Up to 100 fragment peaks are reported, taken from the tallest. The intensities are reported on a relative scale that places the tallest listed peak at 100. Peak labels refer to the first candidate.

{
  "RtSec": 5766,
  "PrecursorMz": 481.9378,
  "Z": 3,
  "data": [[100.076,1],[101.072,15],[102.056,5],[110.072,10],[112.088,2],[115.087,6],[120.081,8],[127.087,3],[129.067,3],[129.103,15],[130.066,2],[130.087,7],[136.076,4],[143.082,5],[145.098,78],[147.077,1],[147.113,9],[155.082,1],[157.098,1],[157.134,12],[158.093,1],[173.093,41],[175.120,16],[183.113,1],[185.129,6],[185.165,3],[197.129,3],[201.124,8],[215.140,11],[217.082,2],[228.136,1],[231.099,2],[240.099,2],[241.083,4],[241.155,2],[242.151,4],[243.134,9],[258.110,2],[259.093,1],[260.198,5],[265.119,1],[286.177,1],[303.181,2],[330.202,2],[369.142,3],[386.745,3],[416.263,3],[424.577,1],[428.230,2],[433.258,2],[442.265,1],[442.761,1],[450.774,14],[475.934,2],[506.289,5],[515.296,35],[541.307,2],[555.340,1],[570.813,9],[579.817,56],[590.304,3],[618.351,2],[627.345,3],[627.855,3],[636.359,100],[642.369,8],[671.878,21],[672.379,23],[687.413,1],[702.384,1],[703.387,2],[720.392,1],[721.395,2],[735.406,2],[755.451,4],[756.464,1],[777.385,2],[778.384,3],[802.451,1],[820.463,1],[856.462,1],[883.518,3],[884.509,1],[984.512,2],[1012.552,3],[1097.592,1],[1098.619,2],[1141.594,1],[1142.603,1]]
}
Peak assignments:
- y1 +R, 175.120
- y2 +Q, 303.181
- y3 +L, 416.263
- y5²⁺ +SR, 330.202
- y6²⁺ +L, 386.745
- y7²⁺ +Q, 450.774
- y8²⁺ +E, 515.296
- y9²⁺ +E, 579.817
- y10²⁺ +L, 636.359
- y10³⁺, 424.577
- y11²⁺ +A, 671.878
- b2 +TA, 173.093
- b3 +L, 286.177
- y1-NH3, 158.093
- y4-NH3, 555.340
- y5-NH3, 642.369
- y6-NH3, 755.451
- y7-NH3, 883.518
- y7-NH3²⁺, 442.265
- y8-NH3, 1012.552
- y8-H2O²⁺, 506.289
- y9-NH3, 1141.594
- y9-H2O²⁺, 570.813
- b2-H2O, 155.082
- a2, 145.098
- precursor-H2O³⁺, 475.934
- internal AL-CO, 157.134
- internal LS-H2O, 183.113
- internal AL, 185.129
- internal LS, 201.124
- internal LE-CO, 215.140
- internal EE-CO, 231.099
- internal EQ-H2O, 240.099
- internal EE-H2O, 241.083
- internal QL, 242.151
- internal LE, 243.134
- internal EQ, 258.110
- internal EE, 259.093
- imm Q, 101.072
- imm E, 102.056
- imm R-NH3, 112.088
- y11²⁺ M+1, 672.379
- y9-NH3 M+1, 1142.603
Interpretation: TALEEQLSRLQR
Probability correct: 99%
Mods: none
Calculated mass: 1442.7841 Da
Precursor mass error: +5.1 ppm
Matched intensity: 79%
Bond coverage: 10 of 11
Protein match: Unconventional myosin-XVIIIa (MYO18A, Q92614)
Protein positions: 1728-1739

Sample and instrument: The sample analysed here came from Homo sapiens. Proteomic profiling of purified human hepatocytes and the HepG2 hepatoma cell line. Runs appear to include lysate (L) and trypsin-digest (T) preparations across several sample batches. Conditions of this sample: method: Q Exactive, LC-MS/MS. The protein sample was treated with trypsin for digestion. Fragmentation | HCD.